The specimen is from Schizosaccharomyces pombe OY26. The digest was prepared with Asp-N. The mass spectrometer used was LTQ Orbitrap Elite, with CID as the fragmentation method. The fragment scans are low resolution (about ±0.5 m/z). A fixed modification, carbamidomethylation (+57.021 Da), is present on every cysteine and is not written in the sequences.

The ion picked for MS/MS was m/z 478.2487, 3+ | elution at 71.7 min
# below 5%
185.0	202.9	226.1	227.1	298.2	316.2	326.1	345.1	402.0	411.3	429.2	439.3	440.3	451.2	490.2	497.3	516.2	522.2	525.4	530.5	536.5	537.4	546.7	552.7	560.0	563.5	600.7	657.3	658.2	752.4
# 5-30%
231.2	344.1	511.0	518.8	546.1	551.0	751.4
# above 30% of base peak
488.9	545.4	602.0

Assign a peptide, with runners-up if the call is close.
#1 DDILPKPESFSKG, 99%

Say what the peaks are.
231.2 -> b2, 316.2 -> a3, 344.1 -> b3, 439.3 -> b4-H2O, 488.9 -> y9++, 525.4 -> y5, 545.4 -> y10++, 602.0 -> y11++, 751.4 -> y7, 752.4 -> y7 13C

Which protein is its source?
Bifunctional purine biosynthetic protein ADE1 (ade1, P20772), residues 598 to 610.

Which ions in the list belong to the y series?
y5, y7, y9, y10 and y11.

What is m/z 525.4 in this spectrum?
The peak at m/z 525.4 comes from y5, that is, the last 5 residues (SFSKG), charge 1+.